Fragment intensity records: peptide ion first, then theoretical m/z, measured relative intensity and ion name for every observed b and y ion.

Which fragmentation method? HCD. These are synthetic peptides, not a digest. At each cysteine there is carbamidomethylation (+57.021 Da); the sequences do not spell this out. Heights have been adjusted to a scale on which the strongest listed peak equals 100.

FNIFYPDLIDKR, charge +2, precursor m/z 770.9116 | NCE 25
175.12	2.2 y(1)
262.12	65.2 b(2)
303.21	21.7 y(2)
375.20	43.5 b(3)
418.24	2.2 y(3)
428.75	4.3 y(7)^2
510.28	8.7 y(8)^2
522.27	15.2 b(4)
583.81	10.9 y(9)^2
640.36	17.4 y(10)^2
644.41	8.7 y(5)
685.33	13.0 b(5)
697.38	6.5 y(11)^2
759.44	2.2 y(6)
856.49	100.0 y(7)
1019.55	45.7 y(8)
1166.62	39.1 y(9)
1279.70	8.7 y(10)

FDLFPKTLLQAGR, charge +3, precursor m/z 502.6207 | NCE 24
216.12	2.0 y(4)^2
232.14	3.0 y(2)
263.10	29.0 b(2)
272.66	3.0 y(5)^2
303.18	12.0 y(3)
376.19	20.0 b(3)
431.24	23.0 y(4)
443.78	5.0 y(8)^2
492.30	100.0 y(9)^2
523.26	3.0 b(4)
544.32	11.0 y(5)
565.84	47.0 y(10)^2
622.38	58.0 y(11)^2
657.40	4.0 y(6)
679.89	37.0 y(12)^2
758.45	12.0 y(7)
849.45	2.0 b(7)
886.55	2.0 y(8)
962.53	7.0 b(8)
983.60	5.0 y(9)
1075.62	2.0 b(9)

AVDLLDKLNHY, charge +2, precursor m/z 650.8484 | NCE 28
171.11	36.0 b(2)
182.08	6.0 y(1)
286.14	100.0 b(3)
319.14	31.0 y(2)
399.22	35.0 b(4)
433.18	16.0 y(3)
451.74	7.0 y(7)^2
508.28	29.0 y(8)^2
512.31	12.0 b(5)
560.31	40.0 b(10)^2
565.80	73.0 y(9)^2
615.33	19.0 y(10)^2
627.33	9.0 b(6)
674.36	31.0 y(5)
755.43	3.0 b(7)
789.39	68.0 y(6)
868.51	10.0 b(8)
902.47	60.0 y(7)
982.56	28.0 b(9)
1015.56	18.0 y(8)
1119.62	3.0 b(10)
1130.58	57.0 y(9)

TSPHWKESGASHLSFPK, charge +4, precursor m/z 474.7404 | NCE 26
147.11	2.0 y(1)
189.09	18.0 b(2)
244.17	9.0 y(2)
296.18	1.0 y(5)^2
364.71	3.0 y(6)^2
391.23	1.0 y(3)
408.22	1.0 y(7)^2
435.87	2.0 b(12)^3
472.25	3.0 y(9)^2
478.27	7.0 y(4)
491.92	4.0 y(13)^3
502.58	1.0 b(14)^3
515.77	6.0 y(10)^2
537.61	19.0 y(14)^3
569.96	100.0 y(15)^3
580.29	4.0 y(11)^2
591.35	6.0 y(5)
598.97	12.0 y(16)^3
644.34	4.0 y(12)^2
653.30	3.0 b(12)^2
728.41	2.0 y(6)
737.37	13.0 b(6)
805.91	3.0 y(14)^2
815.44	1.0 y(7)